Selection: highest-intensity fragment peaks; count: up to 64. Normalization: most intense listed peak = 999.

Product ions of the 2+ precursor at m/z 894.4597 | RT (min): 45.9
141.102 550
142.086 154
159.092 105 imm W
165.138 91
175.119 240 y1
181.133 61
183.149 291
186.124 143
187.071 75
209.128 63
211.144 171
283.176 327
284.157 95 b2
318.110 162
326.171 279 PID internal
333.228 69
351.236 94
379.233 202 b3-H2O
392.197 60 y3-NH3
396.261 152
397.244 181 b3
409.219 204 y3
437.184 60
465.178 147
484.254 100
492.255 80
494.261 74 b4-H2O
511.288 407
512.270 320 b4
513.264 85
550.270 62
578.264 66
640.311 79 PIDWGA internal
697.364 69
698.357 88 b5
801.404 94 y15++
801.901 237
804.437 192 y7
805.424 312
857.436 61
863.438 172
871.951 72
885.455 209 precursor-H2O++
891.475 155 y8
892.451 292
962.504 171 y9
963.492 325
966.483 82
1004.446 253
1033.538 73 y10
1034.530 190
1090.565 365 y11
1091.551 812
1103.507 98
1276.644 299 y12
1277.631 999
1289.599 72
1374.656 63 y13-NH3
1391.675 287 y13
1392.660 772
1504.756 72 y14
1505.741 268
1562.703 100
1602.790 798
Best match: K[Carboxymethyl]PIDWGAASPAVQSFR - favoured

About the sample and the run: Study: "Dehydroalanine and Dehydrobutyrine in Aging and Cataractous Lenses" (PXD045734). Biological source: Homo sapiens. The proteins were cleaved with trypsin. Fragmentation by HCD; spectra measured on Q Exactive.